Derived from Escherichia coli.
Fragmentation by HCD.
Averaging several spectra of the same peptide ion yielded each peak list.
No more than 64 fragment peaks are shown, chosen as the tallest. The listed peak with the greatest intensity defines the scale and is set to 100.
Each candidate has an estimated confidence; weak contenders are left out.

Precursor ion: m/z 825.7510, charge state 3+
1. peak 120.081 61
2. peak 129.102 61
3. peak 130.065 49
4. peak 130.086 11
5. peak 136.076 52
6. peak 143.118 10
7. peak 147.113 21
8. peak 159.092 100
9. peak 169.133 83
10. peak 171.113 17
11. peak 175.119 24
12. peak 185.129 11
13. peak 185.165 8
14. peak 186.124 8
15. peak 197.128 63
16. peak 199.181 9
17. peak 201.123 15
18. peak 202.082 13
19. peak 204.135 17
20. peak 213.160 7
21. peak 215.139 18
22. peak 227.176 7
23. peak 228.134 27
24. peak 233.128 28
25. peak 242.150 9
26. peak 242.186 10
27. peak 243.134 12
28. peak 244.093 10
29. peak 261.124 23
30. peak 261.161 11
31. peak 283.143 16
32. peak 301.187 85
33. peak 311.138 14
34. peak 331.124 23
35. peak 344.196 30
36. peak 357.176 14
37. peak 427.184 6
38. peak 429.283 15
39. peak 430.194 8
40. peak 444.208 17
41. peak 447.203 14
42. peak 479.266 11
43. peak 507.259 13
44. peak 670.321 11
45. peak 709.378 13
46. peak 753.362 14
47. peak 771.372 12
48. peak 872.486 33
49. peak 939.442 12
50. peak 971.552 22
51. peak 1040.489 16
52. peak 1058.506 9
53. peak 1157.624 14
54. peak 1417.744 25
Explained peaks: 147.113 [y1 +K], 204.135 [y2 +G], 301.187 [y3 +P], 429.283 [y4 +K], 872.486 [y8], 971.552 [y9 +V], 1157.624 [y10 +W], 1417.744 [y12 +PY], 709.378 [y12++], 197.128 [b2 +PV], 344.196 [b3 +F], 507.259 [b4 +Y], 670.321 [b5 +Y], 771.372 [b6 +T], 1058.506 [b8 +WT], 129.102 [y1-H2O], 130.086 [y1-NH3], 186.124 [y2-H2O], 753.362 [b6-H2O], 939.442 [b7-H2O], 1040.489 [b8-H2O], 169.133 [a2], 479.266 [a4], 202.082 [int(SN)], 215.139 [int(EL-CO)], 233.128 [int(PY-CO)], 242.186 [int(LK)], 243.134 [int(EL)], 244.093 [int(NE)], 261.124 [int(PY)], 283.143 [int(FY-CO)], 311.138 [int(FY)], 331.124 [int(SNE)], 357.176 [int(NEL)], 430.194 [int(VSNE)], 444.208 [int(SNEL)], 447.203 [int(PYW)], 120.081 [immonium F], 136.076 [immonium Y], 159.092 [immonium W]
Candidate sequences:
1. PVFYYTWTPYWVSNELKPGK	0.99
Modifications: none; Theoretical neutral mass: 2474.2311 Da